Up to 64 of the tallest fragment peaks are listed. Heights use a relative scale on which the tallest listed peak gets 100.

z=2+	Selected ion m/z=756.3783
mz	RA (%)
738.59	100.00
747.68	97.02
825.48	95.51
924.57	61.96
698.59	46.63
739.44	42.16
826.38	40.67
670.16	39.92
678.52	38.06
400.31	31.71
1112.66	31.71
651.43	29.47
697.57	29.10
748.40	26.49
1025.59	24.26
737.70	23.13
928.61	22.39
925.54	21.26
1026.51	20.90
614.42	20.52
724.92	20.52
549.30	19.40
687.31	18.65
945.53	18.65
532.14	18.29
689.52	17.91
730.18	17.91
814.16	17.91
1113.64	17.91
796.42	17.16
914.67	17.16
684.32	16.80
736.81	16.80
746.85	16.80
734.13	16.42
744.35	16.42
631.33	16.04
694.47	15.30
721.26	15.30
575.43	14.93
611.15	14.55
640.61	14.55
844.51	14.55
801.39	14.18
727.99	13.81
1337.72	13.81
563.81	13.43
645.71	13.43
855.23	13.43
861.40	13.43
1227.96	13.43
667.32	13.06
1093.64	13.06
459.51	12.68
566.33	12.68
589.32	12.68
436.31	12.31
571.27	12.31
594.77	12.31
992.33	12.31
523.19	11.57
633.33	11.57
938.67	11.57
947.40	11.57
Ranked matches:
  VDANSTVFENFLR (0.99)
Precursor error: +0.3 ppm; Bonds covered: 7 of 12; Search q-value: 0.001; Residues the ladder does not order: V1-N4, N10-L12
Ions assigned:
  400.31 b4
  549.30 y4
  571.27 b6-NH3
  678.52 y5
  687.31 b7
  747.68 prec-H2O++
  825.48 y6
  826.38 y6 13C
  924.57 y7
  925.54 y7 13C
  945.53 b9-H2O
  1025.59 y8
  1112.66 y9
  1113.64 y9 13C
  1337.72 b12

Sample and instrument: Organisms in this study: Bathymodiolus thermophilus and Bathymodiolus azoricus. Experimental condition: material: gill tissue. Digestion of the proteins employed trypsin. Expect fragment mass errors of up to 0.5 m/z.